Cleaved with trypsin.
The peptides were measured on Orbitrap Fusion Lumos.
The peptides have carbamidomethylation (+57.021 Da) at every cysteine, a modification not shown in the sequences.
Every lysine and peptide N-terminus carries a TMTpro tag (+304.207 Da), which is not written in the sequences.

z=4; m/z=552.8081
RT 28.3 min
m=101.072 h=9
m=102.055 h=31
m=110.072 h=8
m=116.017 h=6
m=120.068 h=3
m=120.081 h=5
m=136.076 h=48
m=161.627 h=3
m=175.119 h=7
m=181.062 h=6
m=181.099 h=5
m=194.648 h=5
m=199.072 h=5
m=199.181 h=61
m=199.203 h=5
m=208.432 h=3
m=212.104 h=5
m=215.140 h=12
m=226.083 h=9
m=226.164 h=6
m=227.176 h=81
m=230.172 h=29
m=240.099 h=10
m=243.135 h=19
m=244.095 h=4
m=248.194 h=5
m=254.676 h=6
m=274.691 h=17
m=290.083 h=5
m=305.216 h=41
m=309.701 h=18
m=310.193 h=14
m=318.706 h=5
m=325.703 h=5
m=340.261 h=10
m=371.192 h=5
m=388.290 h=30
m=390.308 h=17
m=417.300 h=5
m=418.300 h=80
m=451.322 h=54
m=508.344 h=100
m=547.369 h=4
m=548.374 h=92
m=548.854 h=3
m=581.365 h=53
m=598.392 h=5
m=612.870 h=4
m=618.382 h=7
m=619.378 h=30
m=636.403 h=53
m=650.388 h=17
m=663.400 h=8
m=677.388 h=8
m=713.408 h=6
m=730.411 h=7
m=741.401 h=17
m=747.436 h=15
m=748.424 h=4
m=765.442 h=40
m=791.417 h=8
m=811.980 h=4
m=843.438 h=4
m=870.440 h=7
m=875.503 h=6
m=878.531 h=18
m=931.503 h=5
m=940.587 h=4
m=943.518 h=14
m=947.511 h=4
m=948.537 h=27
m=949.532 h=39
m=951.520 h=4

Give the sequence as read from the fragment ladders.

Precursor m/z = 552.8081, charge = 4+, neutral mass = 2207.203 Da.

y series from the C-terminal end, starting value H2O + H+ (19.018):
y1 451.322: +432.304 = K(+304.21)
y2 548.374: +97.052 = P
y3 663.400: +115.026 = D
The whole peptide (MH+) lies 1544.81 above the last y ion, matching a gap of unknown composition

From the N-terminus, the b series, with one proton (1.007) as its origin:
b1 418.300: +417.293 = L/I with the terminal +304.21
b2 581.365: +163.065 = Y
b3 741.401: +160.036 = C(+57.02)
b4 870.440: +129.039 = E

Between the cleavages of b 870.440 and y 663.400, by the precursor mass: 675.38 = a gap of unknown composition

Partial sequence: LYCE[gap 675.38]DPK. Read L as L or I.

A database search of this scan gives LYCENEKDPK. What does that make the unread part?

Gap 675.38 -> NEK(+304.21) (675.388)
Whole peptide: calculated 2207.208 Da, measured 2207.203.

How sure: highly likely, 90%
Labelled peaks: 451.322 = y(1); 226.164 = y(1)++; 548.374 = y(2); 274.691 = y(2)++; 663.400 = y(3); 418.300 = b(1); 581.365 = b(2); 741.401 = b(3); 870.440 = b(4); 390.308 = a(1); 713.408 = a(3); 102.055 = Imm-E; 136.076 = Imm-Y; 305.216 = whole tag